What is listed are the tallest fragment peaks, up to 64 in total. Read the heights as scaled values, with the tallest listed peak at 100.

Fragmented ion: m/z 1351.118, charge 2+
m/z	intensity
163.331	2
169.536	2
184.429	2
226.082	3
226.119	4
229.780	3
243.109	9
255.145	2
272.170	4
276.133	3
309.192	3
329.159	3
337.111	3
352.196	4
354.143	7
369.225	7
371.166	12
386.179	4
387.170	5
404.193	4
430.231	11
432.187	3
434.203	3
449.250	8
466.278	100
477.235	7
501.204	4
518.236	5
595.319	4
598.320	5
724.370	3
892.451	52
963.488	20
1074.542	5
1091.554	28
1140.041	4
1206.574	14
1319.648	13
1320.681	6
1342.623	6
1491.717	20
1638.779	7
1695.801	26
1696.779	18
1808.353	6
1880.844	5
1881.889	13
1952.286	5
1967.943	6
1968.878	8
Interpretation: NQQFQSSWGFGDLDQAPAEEPPPR
Match probability: 0.99
Alternative assignments: none in contention
Chemical formula: C119H169N33O40; Explained intensity: 75%; Protein: Uncharacterized protein (g.33585, A0A1B6ERD3); Location: 81-104; Observed mass: 2700.221 Da; Residues the ladder does not order: N1-Q2, Q5-S7, G11-D12, P17-A18, P23-R24
Ions assigned:
* 226.082 = b2-NH3
* 243.109 = b2
* 255.145 = y2-NH3
* 272.170 = y2
* 276.133 = QF internal
* 352.196 = y3-NH3
* 354.143 = b3-NH3
* 369.225 = y3
* 371.166 = b3
* 404.193 = QQF internal
* 449.250 = y4-NH3
* 466.278 = y4
* 501.204 = b4-NH3
* 518.236 = b4
* 595.319 = y5
* 724.370 = y6
* 892.451 = y8
* 963.488 = y9
* 1091.554 = y10
* 1206.574 = y11
* 1319.648 = y12
* 1491.717 = y14
* 1638.779 = y15
* 1695.801 = y16
* 1881.889 = y17

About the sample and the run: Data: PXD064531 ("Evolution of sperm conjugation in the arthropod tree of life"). Digestion was done with trypsin. Acquired on Orbitrap Fusion Lumos.